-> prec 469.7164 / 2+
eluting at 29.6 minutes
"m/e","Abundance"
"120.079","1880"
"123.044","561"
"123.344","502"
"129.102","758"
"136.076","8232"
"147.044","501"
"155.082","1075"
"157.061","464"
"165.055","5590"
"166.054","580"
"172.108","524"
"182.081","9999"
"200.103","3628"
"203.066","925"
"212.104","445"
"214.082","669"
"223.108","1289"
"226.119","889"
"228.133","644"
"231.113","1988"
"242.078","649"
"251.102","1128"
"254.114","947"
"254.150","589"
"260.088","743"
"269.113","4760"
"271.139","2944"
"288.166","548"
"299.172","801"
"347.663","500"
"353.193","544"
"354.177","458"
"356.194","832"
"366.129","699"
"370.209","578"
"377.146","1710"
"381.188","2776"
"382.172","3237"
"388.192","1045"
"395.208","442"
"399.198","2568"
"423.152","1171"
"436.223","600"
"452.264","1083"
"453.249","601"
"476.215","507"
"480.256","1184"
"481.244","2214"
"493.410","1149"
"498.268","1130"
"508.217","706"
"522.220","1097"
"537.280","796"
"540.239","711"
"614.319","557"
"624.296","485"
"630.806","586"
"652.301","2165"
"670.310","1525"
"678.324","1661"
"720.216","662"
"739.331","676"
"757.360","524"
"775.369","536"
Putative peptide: QAAQVGDSY (prob. 0.99)
Elemental formula: C39H59N11O16 | Precursor error: +4.4 ppm | Share of listed intensity explained: 64% | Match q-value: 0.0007 | Protein: Probable ATP-dependent RNA helicase DHX34 (DHX34, Q14147) | Location: 701-709 | Species: Homo sapiens | Neutral mass: 937.418 Da
Ion assignments: 136.076 [imm Y] | 172.108 [a2] | 182.081 [y1] | 200.103 [b2] | 203.066 [DS internal] | 228.133 [QV internal] | 242.078 [GDS-H2O internal] | 251.102 [y2-H2O] | 254.114 [b3-NH3] | 260.088 [GDS internal] | 269.113 [y2] | 271.139 [b3] | 299.172 [AQV internal] | 356.194 [AQVG internal] | 366.129 [y3-H2O] | 370.209 [AAQV internal] | 381.188 [b4-H2O] | 382.172 [b4-NH3] | 399.198 [b4] | 423.152 [y4-H2O] | 480.256 [b5-H2O] | 481.244 [b5-NH3] | 498.268 [b5] | 522.220 [y5-H2O] | 537.280 [b6-H2O] | 652.301 [b7-H2O] | 670.310 [b7] | 739.331 [y7]

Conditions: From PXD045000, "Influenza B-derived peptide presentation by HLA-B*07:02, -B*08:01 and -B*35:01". The specimen is from Homo sapiens. Sample conditions: strain: C1R.B*35:01; material: B-lymphoblastoid cells; genotype: transfected with HLA-B*35:01; treatment: uninfected; extract: HLA class I peptides immunopurified with W6/32 antibody; fraction: pool 6. The peptides were not produced by a protease digestion step. The instrument in this experiment was Q Exactive.